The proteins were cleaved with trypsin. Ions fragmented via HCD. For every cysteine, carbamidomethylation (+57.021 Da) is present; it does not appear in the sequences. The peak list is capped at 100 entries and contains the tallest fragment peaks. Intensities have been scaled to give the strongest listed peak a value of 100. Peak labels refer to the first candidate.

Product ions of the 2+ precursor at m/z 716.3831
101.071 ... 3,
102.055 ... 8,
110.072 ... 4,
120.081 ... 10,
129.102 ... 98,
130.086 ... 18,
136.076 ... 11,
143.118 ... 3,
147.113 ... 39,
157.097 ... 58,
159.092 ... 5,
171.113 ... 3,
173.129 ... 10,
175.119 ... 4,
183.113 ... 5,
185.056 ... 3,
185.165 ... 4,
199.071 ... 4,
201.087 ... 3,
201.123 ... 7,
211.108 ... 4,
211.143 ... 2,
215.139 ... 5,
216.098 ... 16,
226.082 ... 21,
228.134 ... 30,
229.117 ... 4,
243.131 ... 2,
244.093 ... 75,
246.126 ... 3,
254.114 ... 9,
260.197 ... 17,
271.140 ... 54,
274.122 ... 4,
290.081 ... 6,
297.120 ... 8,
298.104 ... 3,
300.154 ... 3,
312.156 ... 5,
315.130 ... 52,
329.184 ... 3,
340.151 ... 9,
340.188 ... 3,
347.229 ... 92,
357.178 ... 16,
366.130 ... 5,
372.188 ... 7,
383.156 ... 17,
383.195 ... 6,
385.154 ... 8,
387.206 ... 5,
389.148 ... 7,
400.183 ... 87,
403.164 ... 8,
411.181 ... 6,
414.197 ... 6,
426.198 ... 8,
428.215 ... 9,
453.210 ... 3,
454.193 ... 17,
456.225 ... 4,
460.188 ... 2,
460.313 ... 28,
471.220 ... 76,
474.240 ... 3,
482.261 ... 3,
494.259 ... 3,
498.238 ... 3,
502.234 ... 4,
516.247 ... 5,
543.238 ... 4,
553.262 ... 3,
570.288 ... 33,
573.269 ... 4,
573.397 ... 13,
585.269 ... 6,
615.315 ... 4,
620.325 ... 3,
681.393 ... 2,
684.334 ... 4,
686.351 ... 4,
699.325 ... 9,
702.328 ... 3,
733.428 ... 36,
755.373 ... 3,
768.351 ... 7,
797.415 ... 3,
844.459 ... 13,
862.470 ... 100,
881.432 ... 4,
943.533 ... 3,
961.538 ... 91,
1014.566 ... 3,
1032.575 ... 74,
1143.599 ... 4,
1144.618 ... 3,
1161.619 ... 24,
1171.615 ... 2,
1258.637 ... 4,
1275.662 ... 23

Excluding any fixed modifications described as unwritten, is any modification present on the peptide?
Yes, this peptide carries carbamylation on the N-terminus.

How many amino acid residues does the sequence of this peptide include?
Length: 12 residues.

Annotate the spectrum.
Imm-E 102.06, a1 129.10, y1-NH3 130.09, internal-AV-CO 143.12, y1 147.11, b1 157.10, internal-AV 171.11, internal-LS-CO 173.13, internal-LS-H2O 183.11, internal-EA 201.09, internal-LS 201.12, internal-VE-H2O 211.11, internal-NE-CO 216.10, internal-NE-H2O 226.08, internal-VE 229.12, internal-NE 244.09, internal-CL-CO 246.13, b2-NH3 254.11, y2 260.20, b2 271.14, internal-CL 274.12, internal-EC 290.08, internal-NEA-H2O 297.12, internal-EAV 300.15, internal-NEA 315.13, y3 347.23, a3 372.19, b3-NH3 383.16, internal-ECL-H2O 385.15, internal-CLL 387.21, internal-VEC 389.15, b3 400.18, internal-ECL 403.16, internal-NEAV 414.20, b4-H2O 453.21, b4-NH3 454.19, internal-AVEC 460.19, y4 460.31, b4 471.22, internal-CLLS 474.24, internal-VECL 502.23, internal-ECLL 516.25, b5-NH3 553.26, b5 570.29, y5 573.40, b6 699.33, y6 733.43, y7-H2O 844.46, y7 862.47, y8-H2O 943.53, y8 961.54, y9-H2O 1014.57, y9 1032.58, y10-H2O 1143.60, y10 1161.62, y11-NH3 1258.64, y11 1275.66

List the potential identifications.
(carb)-INEAVECLLSLK
Conf.: 0.99
Competing matches: none